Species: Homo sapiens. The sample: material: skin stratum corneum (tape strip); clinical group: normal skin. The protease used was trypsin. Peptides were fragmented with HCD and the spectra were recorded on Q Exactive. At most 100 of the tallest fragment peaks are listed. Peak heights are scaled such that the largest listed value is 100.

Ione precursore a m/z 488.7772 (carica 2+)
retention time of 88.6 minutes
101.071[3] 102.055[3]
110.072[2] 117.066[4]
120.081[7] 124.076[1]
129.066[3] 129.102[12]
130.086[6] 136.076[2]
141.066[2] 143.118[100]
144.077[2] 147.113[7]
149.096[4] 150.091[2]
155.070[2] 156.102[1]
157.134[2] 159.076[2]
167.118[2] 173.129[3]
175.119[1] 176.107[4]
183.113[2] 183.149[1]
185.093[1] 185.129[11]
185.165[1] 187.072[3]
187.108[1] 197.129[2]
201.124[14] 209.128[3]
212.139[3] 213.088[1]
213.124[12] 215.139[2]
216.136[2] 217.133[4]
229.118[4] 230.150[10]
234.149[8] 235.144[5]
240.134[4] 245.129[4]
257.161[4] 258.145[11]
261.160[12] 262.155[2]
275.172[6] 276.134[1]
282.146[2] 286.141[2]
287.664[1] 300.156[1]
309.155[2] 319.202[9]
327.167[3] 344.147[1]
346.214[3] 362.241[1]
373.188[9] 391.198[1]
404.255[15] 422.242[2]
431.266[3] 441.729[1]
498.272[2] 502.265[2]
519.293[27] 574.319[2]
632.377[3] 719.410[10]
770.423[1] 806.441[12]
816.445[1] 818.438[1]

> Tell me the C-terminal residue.
That is lysine (K).

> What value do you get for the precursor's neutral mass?
In daltons, 975.540, from (m/z − 1.00728) × 2.

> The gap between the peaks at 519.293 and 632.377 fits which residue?
Difference 113.084, in line with leucine or isoleucine (L/I) (residue mass 113.084).

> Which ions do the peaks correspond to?
147.113 = y1 +K, 275.172 = y2 +Q, 422.242 = y3 +F, 519.293 = y4 +P, 632.377 = y5 +L, 719.410 = y6 +S, 806.441 = y7 +S, 258.145 = b2 +[Carbamidomethyl]-LS, 129.102 = y1-H2O, 130.086 = y1-NH3, 257.161 = y2-H2O, 502.265 = y4-NH3, 240.134 = b2-H2O, 327.167 = b3-H2O, 143.118 = a1, 230.150 = a2, 173.129 = int SL-CO, 183.113 = int SL-H2O, 201.124 = int SL, 217.133 = int PF-CO, 245.129 = int PF, 276.134 = int FQ, 373.188 = int PFQ, 101.071 = imm Q, 120.081 = imm F

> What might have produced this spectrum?
[Carbamidomethyl]-LSSLPFQK
Estimated probability: 85%
Alternatives: other (15%)

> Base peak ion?
m/z 143.118, ion a1, the first residue (L), charge 1+, minus CO.

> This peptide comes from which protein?
Nuclear transport factor 2 (NUTF2, P61970), residues 56 to 63.

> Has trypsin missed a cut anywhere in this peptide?
Missed sites: 0.